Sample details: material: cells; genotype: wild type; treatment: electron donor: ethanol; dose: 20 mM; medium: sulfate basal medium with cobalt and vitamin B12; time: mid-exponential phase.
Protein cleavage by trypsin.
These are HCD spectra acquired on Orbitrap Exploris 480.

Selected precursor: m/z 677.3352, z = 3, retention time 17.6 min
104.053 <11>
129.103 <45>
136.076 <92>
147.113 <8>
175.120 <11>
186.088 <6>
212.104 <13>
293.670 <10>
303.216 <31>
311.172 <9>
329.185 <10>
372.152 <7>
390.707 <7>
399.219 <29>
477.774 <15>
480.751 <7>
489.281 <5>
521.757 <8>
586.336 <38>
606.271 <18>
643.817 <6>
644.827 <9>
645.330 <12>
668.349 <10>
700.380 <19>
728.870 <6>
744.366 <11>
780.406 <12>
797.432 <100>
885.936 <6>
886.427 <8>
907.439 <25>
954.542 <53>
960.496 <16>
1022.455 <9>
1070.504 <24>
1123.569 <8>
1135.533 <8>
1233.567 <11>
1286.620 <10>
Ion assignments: 175.120 y(1) +R, 303.216 y(2) +K, 489.281 y(4) +AD, 586.336 y(5) +P, 293.670 y(5)++, 700.380 y(6) +N, 797.432 y(7) +P, 399.219 y(7)++, 960.496 y(8) +Y, 480.751 y(8)++, 1123.569 y(9) +Y, 1286.620 y(10) +Y, 643.817 y(10)++, 728.870 y(12)++ +GI, 885.936 y(15)++ +DAQ, 907.439 b(8), 1070.504 b(9) +Y, 1233.567 b(10) +Y, 780.406 y(7)-NH3, 390.707 y(7)-NH3++, 186.088 internal QG, 212.104 internal PN, 372.152 internal DAQG, 104.053 imm M, 136.076 imm Y
Ranked matches:
#1 MKDAQGIYYYPNPADKR [98%]
Modifications: none; Molecular formula: C91H136N24O27S; Theoretical neutral mass: 2028.9727 Da; Explained intensity: 69%; Bonds covered: 11 of 16; Protein: Uncharacterized protein (C3Y92_18710, A0A4P6HQS7); Protein positions: 1-17